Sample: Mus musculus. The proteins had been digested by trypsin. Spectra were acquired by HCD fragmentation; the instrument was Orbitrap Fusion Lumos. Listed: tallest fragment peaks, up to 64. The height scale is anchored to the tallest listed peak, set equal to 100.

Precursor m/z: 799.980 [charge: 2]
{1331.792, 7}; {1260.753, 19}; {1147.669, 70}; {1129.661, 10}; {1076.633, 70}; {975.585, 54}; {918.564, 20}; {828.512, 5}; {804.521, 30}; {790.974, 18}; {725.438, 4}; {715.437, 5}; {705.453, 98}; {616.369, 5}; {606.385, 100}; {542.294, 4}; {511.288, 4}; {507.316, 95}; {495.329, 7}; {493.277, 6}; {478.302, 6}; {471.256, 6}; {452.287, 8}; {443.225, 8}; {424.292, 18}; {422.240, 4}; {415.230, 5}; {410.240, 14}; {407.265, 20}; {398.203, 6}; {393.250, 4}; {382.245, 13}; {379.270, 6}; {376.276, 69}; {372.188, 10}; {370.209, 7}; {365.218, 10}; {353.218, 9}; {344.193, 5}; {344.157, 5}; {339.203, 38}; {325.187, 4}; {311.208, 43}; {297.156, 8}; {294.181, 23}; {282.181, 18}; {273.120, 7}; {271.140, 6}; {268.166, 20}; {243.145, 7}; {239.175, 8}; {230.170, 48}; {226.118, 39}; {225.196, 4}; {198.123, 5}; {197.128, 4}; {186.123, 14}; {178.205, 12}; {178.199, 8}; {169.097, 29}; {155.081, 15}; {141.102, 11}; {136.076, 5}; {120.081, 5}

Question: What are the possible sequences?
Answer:
  LGPALATGNVVVMK[+229.1629] 0.99

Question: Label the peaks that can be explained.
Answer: y1 at 376.28, y2 at 507.32, y3 at 606.39, y4 at 705.45, y5 at 804.52, y6 at 918.56, y7 at 975.59, y8 at 1076.63, y9 at 1147.67, y10 at 1260.75, y11 at 1331.79, b3 at 268.17, b4 at 339.20, b5 at 452.29, y9-H2O at 1129.66, a4 at 311.21, a5 at 424.29, prec-H2O++ at 790.97, internal PA-CO at 141.10, internal GP at 155.08, internal PA at 169.10, internal GPA at 226.12, internal GNV at 271.14, internal TGN at 273.12, internal PAL at 282.18, internal ATGN at 344.16, internal PALA at 353.22, internal GNVV at 370.21, internal TGNV at 372.19, internal PALATG at 511.29, tag ion at 230.17

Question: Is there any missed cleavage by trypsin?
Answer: Zero.

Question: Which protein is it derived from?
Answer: Aldehyde dehydrogenase, mitochondrial (Aldh2, P47738), residues 198 to 211.

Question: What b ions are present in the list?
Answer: b3, b4 and b5.

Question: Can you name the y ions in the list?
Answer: y1, y2, y3, y4, y5, y6, y7, y8, y9, y10 and y11.